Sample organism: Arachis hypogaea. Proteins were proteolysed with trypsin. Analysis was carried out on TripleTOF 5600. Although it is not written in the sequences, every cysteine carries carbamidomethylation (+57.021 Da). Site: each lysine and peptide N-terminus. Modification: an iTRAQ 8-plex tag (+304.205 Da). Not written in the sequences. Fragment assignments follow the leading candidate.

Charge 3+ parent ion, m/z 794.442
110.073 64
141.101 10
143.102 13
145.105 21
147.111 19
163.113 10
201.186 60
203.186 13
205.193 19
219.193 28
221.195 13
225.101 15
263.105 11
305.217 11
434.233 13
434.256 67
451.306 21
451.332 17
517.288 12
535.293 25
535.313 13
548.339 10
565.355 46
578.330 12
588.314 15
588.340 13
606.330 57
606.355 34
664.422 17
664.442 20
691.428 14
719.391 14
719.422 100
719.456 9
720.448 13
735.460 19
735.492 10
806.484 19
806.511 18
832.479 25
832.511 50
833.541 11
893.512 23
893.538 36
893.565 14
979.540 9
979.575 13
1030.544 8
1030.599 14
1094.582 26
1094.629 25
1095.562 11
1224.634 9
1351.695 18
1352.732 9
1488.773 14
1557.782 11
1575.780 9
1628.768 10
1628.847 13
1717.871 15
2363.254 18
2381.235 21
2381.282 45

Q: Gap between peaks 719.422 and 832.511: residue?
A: That is a gap of 113.089, so it matches leucine or isoleucine (L/I) (residue mass 113.084).

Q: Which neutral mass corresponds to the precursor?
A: 2380.304 Da, calculated as (m/z − 1.00728) × 3.

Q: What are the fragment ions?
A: y2 at 565.355, y3 at 664.422, y4 at 735.460, y5 at 806.511, y6 at 893.538, y7 at 1030.599, b1 at 434.256, b2 at 535.293, b3 at 606.330, b4 at 719.422, b5 at 832.511, b6 at 979.575, b7 at 1094.582, b9 at 1351.695, b10 at 1488.773, b11 at 1575.780, b13 at 1717.871, y2-NH3 at 548.339, b2-H2O at 517.288, b3-H2O at 588.340, b11-H2O at 1557.782, b12-H2O at 1628.847, a4 at 691.428, precursor at 2381.282, immonium H at 110.073

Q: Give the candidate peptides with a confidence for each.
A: ETALLFDEQHSAAVNK
Est. probability: 0.99
Runners-up: none

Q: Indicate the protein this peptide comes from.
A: Aminopeptidase (Ahy_A08g038721, A0A445BU74), residues 283 to 298 (other genes whose proteins hold it: 1).

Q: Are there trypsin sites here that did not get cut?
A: Count: 0.